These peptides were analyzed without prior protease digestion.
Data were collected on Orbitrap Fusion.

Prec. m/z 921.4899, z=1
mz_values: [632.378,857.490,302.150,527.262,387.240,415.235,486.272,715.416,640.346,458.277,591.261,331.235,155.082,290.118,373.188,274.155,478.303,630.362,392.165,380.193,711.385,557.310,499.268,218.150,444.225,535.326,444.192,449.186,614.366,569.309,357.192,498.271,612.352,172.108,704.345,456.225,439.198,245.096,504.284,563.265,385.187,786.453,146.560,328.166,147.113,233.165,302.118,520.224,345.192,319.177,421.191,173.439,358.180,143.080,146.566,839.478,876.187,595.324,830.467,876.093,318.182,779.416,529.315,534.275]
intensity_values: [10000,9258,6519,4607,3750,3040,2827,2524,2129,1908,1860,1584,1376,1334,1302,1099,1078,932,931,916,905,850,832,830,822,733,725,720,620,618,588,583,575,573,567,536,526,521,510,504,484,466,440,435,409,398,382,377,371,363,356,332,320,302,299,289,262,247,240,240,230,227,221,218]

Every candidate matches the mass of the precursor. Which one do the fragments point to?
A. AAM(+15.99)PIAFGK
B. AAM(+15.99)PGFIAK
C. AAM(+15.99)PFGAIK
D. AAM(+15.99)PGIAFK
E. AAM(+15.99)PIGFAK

Choose B, AAM(+15.99)PGFIAK. Matched b and y ion counts: 6 for A, 12 for B, 8 for C, 8 for D and 8 for E.

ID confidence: very strong
Fragment ions: [(143.080, "b2"), (147.113, "y1"), (218.150, "y2"), (290.118, "b3"), (302.118, "int(M(+15.99)PG)"), (302.150, "int(PGF)"), (318.182, "int(GFI)"), (331.235, "y3"), (380.193, "b5-CH4SO"), (415.235, "int(PGFI)"), (444.192, "b5"), (449.186, "int(M(+15.99)PGF)"), (478.303, "y4"), (486.272, "int(PGFIA)"), (527.262, "b6-CH4SO"), (535.326, "y5"), (563.265, "a6"), (591.261, "b6"), (632.378, "y6"), (640.346, "b7-CH4SO"), (704.345, "b7"), (711.385, "b8-CH4SO"), (715.416, "y7-CH4SO"), (779.416, "y7"), (786.453, "y8-CH4SO"), (857.490, "precursor-CH4SO")]